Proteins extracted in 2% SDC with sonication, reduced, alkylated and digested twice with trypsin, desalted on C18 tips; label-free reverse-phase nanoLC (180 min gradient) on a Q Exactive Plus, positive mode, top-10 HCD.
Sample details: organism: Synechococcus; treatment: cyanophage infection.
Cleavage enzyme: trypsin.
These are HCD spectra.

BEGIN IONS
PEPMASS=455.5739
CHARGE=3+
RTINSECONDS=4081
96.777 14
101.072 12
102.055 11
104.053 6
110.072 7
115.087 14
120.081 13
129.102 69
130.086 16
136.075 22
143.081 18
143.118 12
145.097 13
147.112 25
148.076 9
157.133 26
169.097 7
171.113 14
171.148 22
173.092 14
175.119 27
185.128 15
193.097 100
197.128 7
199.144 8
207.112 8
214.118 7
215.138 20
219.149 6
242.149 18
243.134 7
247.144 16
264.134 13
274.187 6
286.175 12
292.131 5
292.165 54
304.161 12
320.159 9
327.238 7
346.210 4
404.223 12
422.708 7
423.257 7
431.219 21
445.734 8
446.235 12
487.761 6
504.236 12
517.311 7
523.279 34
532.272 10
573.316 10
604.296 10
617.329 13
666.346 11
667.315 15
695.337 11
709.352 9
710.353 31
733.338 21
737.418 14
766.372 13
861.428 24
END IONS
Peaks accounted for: y1 (147.112) | y3 (346.210) | y5 (604.296) | y6 (733.338) | y7 (861.428) | y7(2+) (431.219) | y8(2+) (487.761) | y9(2+) (523.279) | b2 (320.159) | b7(2+) (445.734) | y1-18 (129.102) | y1-17 (130.086) | y7-17(2+) (422.708) | a1 (193.097) | a2 (292.165) | imm(Q) (101.072) | imm(E) (102.055) | imm(Y) (136.075)
First choice: [Carbamidomethyl]-YVAIKEEEAQK
Confidence in the match: tentative, 60%